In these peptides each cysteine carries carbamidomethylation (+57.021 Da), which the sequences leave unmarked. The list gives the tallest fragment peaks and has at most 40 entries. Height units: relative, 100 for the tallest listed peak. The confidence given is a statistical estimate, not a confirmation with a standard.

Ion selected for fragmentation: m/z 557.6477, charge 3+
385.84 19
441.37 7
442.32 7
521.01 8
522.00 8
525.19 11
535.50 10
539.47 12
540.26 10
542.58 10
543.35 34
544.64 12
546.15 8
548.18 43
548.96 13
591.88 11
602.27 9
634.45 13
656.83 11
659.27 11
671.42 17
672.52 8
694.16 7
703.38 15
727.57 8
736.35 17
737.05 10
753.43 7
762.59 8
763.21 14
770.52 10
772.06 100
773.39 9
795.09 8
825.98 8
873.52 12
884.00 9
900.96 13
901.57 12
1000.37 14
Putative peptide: KACELGLEVKPWIK (confidence 99%)
Modifications: only the fixed ones
Molecular formula: C77H127N19O20S
Precursor error: -0.8 ppm
Backbone bonds with an ion: 9 of 13
Residues whose order the peaks leave open: L7-E8, P11-K14
Annotated peaks:
* 772.06 = y13++
* 543.35 = y4
* 385.84 = y6++
* 671.42 = y5
* 736.35 = y12++
* 763.21 = b13++ or y13-H2O++
* 1000.37 = b9
* 901.57 = b8
* 591.88 = y10++
* 656.83 = y11++
* 659.27 = b6
* 535.50 = y9++
* 770.52 = y6
* 602.27 = b5
* 672.52 = y5 13C
* 727.57 = y12-H2O++
* 753.43 = y6-NH3
* 441.37 = y7-H2O++

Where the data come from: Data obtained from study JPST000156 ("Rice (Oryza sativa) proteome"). The sample analysed here came from Oryza sativa. Shotgun proteogenomics of undifferentiated cultured rice cells to build a proteome database that maps peptides to the rice genome and finds novel gene features. Tryptic digests were analysed unfractionated or after strong cation exchange or isoelectric focusing fractionation. Sample conditions: material: undifferentiated cultured cells; extract: tryptic digest. Digestion enzyme: trypsin. Measured on LTQ Orbitrap. The fragment scans are low resolution (about ±0.5 m/z).